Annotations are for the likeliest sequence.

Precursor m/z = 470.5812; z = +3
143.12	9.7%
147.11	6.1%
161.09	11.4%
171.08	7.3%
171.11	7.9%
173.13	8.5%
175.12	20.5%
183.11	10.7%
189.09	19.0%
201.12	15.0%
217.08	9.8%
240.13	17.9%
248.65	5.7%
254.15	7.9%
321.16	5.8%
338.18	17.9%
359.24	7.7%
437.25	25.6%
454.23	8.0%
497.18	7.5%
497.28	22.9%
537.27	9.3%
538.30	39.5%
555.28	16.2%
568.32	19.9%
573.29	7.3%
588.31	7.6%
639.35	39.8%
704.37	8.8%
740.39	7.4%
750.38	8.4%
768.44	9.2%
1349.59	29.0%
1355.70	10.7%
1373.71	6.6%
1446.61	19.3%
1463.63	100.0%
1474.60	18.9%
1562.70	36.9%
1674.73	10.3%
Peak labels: 175.12 -> y1+; 240.13 -> b2-H2O+; 321.16 -> y2-NH3+; 338.18 -> y2+; 437.25 -> y3+; 454.23 -> b4-H2O+; 538.30 -> y4+; 555.28 -> b5-H2O+; 573.29 -> b5+; 639.35 -> y5+; 740.39 -> y6+
Best match: EKVDTPTTTVYR - very high, 99%
Modifications: none
Chemical formula: C61H100N16O22
Theoretical neutral mass: 1408.7198 Da
Error: +1.4 ppm
Matched intensity: 31%
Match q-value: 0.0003
From protein: Threonine--tRNA ligase 2, cytoplasmic (Tars3, Q8BLY2)
Protein's organism: Mus musculus
Neutral mass: 1408.722 Da
Order taken from the database: E1-T5

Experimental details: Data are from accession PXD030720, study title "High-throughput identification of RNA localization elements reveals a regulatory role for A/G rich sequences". Organism: Mus musculus. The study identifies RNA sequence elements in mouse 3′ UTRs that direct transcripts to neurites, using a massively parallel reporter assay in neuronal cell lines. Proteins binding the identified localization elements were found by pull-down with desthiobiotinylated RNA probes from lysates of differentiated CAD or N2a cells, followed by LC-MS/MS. Peptides were produced with trypsin as the protease. MS/MS acquired on Q Exactive HF. Peaks come from MaxQuant's processed lists, in which most multiply charged fragments are given as 1+.